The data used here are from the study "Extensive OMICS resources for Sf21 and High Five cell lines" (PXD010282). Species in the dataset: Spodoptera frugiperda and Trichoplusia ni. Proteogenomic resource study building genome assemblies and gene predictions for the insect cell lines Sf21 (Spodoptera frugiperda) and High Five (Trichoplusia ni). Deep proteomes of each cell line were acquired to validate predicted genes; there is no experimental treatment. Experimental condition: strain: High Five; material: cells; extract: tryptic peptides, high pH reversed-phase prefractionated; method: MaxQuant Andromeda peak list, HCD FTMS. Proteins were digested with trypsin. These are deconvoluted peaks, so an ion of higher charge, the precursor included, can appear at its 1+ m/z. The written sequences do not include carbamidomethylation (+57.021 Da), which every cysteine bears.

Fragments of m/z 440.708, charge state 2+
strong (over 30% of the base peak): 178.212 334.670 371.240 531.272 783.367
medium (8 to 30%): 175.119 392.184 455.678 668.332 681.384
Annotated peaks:
m/z 175.119: y1
m/z 371.240: y3
m/z 531.272: y4
m/z 668.332: y5
m/z 334.670: y5++
m/z 783.367: y6
m/z 392.184: y6++
First choice: PDHCPVR
Conf.: near certain, 99%
Modified residues: only the fixed ones; Chemical formula: C36H57N13O11S; Calculated monoisotopic mass: 879.4021 Da; Explained intensity: 77%; Cleavages seen: 5 of 6; Measured neutral mass: 879.401 Da; Cleavage: one end was not made by the enzyme